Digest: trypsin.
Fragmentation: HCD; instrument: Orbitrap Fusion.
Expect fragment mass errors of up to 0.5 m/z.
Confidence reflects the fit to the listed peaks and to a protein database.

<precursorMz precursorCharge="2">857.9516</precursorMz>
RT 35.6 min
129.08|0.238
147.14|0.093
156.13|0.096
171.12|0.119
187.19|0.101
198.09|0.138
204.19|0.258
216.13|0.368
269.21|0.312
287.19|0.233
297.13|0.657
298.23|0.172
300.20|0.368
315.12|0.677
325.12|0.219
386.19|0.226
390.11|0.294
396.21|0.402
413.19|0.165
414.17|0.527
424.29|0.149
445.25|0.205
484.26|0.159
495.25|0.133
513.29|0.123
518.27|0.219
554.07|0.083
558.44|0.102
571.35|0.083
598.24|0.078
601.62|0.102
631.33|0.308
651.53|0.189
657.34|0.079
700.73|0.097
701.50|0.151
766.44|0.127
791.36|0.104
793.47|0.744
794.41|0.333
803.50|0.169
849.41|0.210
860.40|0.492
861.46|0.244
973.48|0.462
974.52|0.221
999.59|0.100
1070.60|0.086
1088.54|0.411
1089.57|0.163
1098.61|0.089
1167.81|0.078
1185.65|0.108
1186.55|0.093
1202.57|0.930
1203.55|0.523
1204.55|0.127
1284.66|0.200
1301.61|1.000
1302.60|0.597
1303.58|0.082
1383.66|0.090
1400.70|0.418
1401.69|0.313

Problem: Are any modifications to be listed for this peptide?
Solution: Negative.

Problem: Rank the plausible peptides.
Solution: GASVVVNDLGGDIKGEGK 99%

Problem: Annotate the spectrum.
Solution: 147.14 = y1+, 204.19 = y2+, 390.11 = y4+, 518.27 = y5+, 631.33 = y6+, 803.50 = y8+, 860.40 = y9+, 973.48 = y10+, 1088.54 = y11+, 1202.57 = y12+, 1301.61 = y13+, 651.53 = y13++, 1400.70 = y14+, 700.73 = y14++, 216.13 = b3+, 315.12 = b4+, 414.17 = b5+, 513.29 = b6+, 1070.60 = y11-H2O+, 1284.66 = y13-NH3+, 1383.66 = y14-NH3+, 198.09 = b3-H2O+, 297.13 = b4-H2O+, 396.21 = b5-H2O+, 495.25 = b6-H2O+, 287.19 = a4+, 386.19 = a5+, 129.08 = b2+ or y1-H2O+, 861.46 = y9+ 13C, 974.52 = y10+ 13C, 1089.57 = y11+ 13C, 1203.55 = y12+ 13C, 1302.60 = y13+ 13C, 1401.69 = y14+ 13C